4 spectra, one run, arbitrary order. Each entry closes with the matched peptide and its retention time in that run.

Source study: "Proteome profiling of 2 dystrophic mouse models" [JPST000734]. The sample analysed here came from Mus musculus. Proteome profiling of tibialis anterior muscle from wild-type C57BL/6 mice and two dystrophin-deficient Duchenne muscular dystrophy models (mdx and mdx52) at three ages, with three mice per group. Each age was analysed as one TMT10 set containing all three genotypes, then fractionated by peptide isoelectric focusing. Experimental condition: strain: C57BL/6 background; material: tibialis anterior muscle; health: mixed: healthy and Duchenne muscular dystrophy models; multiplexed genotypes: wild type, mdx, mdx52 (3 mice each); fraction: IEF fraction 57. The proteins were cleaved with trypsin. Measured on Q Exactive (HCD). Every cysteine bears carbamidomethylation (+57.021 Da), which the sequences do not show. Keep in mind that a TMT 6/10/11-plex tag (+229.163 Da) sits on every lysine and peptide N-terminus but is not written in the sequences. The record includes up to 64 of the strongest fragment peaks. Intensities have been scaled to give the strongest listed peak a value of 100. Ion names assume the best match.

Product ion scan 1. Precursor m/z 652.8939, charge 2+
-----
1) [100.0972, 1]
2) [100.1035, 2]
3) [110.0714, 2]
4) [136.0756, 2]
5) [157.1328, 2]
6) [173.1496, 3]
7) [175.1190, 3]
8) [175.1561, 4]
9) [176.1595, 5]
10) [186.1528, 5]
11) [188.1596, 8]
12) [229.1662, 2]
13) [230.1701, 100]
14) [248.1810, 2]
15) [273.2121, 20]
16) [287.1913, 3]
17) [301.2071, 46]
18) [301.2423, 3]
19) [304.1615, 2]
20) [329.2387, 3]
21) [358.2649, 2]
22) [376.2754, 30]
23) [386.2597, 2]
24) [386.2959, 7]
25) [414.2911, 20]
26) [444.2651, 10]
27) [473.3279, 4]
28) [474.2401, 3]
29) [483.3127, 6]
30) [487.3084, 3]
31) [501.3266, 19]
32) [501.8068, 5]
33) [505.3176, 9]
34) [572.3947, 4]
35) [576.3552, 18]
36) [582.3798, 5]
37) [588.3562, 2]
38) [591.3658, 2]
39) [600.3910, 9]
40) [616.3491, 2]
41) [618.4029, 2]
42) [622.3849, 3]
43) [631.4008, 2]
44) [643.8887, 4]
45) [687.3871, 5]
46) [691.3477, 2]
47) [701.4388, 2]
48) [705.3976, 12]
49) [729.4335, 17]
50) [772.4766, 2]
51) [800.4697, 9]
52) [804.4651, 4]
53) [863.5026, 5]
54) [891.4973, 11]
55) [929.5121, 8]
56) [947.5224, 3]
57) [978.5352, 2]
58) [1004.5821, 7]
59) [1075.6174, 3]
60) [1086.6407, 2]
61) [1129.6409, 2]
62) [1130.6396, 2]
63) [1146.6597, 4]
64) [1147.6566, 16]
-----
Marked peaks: y1 = 376.2754; y2 = 505.3176; y3 = 576.3552; y4 = 705.3976; y5 = 804.4651; y6 = 891.4973; y7 = 1004.5821; b1 = 301.2071; b2 = 414.2911; b3 = 501.3266; b4 = 600.3910; b5 = 729.4335; b6 = 800.4697; b7 = 929.5121; y1-H2O = 358.2649; y2-H2O = 487.3084; y4-H2O = 687.3871; b3-H2O = 483.3127; b4-H2O = 582.3798; a1 = 273.2121; a2 = 386.2959; a3 = 473.3279; a4 = 572.3947; a5 = 701.4388; a6 = 772.4766; precursor-H2O++ = 643.8887; intact tag = 230.1701
Proposed peptide: ALSVEAEK [0.99]
RT (min): 34.8

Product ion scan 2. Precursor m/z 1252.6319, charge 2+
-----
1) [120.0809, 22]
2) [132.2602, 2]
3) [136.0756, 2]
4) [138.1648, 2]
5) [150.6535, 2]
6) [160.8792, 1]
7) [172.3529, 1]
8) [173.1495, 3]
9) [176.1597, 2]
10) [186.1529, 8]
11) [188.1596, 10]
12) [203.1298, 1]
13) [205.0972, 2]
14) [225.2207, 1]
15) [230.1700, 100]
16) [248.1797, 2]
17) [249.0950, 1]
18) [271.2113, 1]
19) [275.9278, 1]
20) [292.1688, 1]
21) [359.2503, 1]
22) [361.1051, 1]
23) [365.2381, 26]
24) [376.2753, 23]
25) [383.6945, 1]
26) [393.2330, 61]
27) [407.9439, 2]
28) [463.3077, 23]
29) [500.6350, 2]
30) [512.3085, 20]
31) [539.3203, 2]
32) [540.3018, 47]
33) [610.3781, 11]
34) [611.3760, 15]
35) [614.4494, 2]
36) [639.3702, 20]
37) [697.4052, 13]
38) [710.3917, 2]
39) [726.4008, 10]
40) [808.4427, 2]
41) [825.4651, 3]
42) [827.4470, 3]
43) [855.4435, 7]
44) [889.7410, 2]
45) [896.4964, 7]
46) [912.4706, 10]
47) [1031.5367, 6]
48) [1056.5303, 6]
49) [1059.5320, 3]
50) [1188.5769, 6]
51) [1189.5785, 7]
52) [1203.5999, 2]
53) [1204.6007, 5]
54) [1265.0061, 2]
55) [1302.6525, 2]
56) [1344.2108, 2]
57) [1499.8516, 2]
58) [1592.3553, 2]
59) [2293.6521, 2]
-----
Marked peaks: y1 = 376.2753; y2 = 463.3077; y3 = 610.3781; y4 = 697.4052; y5 = 825.4651; y6 = 896.4964; y7 = 1056.5303; y8 = 1203.5999; b1 = 393.2330; b2 = 540.3018; b3 = 639.3702; b4 = 726.4008; b5 = 855.4435; b6 = 912.4706; b7 = 1059.5320; b8 = 1188.5769; y1-NH3 = 359.2503; y5-NH3 = 808.4427; a1 = 365.2381; a2 = 512.3085; a3 = 611.3760; a5 = 827.4470; a7 = 1031.5367; int(GF) = 205.0972; imm. F = 120.0809; imm. Y = 136.0756; intact tag = 230.1700; b8 M+1 = 1189.5785
Proposed peptide: YFVSEGFELFCAQSFSK [0.99]
RT (min): 59.4

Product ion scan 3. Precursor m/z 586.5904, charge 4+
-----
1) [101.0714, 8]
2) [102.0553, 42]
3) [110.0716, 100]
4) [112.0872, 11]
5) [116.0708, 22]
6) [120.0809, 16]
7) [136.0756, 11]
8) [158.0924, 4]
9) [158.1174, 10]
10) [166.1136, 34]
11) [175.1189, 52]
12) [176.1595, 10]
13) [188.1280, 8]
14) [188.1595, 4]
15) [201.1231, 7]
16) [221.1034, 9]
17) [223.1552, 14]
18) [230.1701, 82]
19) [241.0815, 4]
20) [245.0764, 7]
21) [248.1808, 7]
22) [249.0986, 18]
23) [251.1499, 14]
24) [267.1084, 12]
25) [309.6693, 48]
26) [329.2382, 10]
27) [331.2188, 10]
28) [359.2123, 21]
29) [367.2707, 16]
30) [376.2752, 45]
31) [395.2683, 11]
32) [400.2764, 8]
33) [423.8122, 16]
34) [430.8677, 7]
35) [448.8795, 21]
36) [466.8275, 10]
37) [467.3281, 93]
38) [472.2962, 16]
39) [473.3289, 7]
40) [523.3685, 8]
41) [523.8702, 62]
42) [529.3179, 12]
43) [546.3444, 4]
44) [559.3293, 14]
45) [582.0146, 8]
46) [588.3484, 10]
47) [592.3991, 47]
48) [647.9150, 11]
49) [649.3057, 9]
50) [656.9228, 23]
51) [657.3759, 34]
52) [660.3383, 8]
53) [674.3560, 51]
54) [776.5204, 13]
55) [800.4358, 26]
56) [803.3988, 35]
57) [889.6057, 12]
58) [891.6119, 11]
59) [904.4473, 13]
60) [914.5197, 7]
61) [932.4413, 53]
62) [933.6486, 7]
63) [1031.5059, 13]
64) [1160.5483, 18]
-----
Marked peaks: y1 = 376.2752; y2++ = 367.2707; y3++ = 423.8122; y4 = 933.6486; y4++ = 467.3281; y5++ = 523.8702; y6++ = 592.3991; y6+++ = 395.2683; y7++ = 656.9228; b1 = 359.2123; b2 = 472.2962; b3 = 559.3293; b4 = 674.3560; b5 = 803.3988; b6 = 932.4413; b7 = 1031.5059; b8 = 1160.5483; b9++ = 649.3057; y7-H2O++ = 647.9150; a1 = 331.2188; a6 = 904.4473; int(LS) = 201.1231; int(HL-CO) = 223.1552; int(DE) = 245.0764; int(EH-H2O) = 249.0986; int(HL) = 251.1499; int(EH) = 267.1084; imm. E = 102.0553; imm. H = 110.0716; intact tag = 230.1701
Proposed peptide: ELSDEEVEHLSLKK [0.99]
RT (min): 41.6

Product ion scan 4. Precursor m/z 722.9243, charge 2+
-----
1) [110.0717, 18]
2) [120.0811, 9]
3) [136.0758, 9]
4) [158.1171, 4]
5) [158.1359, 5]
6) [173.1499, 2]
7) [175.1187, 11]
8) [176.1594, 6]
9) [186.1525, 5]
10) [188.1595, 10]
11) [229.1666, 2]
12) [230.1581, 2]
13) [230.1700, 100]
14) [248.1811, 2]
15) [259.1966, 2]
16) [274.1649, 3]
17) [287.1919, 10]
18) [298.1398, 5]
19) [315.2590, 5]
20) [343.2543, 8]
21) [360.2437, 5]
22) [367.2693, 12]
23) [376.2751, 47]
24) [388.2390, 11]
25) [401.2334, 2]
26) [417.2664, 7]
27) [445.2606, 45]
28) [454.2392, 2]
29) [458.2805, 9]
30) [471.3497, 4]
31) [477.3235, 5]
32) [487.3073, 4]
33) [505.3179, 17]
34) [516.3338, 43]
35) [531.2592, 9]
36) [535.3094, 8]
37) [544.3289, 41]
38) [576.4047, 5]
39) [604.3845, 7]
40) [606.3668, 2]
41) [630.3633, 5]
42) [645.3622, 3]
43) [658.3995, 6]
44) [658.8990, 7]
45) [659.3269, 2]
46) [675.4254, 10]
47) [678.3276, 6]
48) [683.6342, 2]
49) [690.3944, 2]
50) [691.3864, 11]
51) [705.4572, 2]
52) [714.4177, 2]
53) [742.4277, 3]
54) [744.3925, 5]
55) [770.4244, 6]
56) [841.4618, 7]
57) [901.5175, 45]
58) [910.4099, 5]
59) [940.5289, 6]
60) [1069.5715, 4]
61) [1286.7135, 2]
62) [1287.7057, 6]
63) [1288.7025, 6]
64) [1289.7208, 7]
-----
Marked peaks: y1 = 376.2751; y2 = 505.3179; y3 = 604.3845; y4 = 675.4254; y6 = 901.5175; b1 = 287.1919; b2 = 388.2390; b3 = 445.2606; b4 = 544.3289; b6 = 770.4244; b7 = 841.4618; b8 = 940.5289; b9 = 1069.5715; y2-H2O = 487.3073; y4-NH3 = 658.3995; a1 = 259.1966; a2 = 360.2437; a3 = 417.2664; a4 = 516.3338; a6 = 742.4277; int(PEA) = 298.1398; intact tag = 230.1700
Proposed peptide: GTGVPEAVEK [0.99]
RT (min): 33.1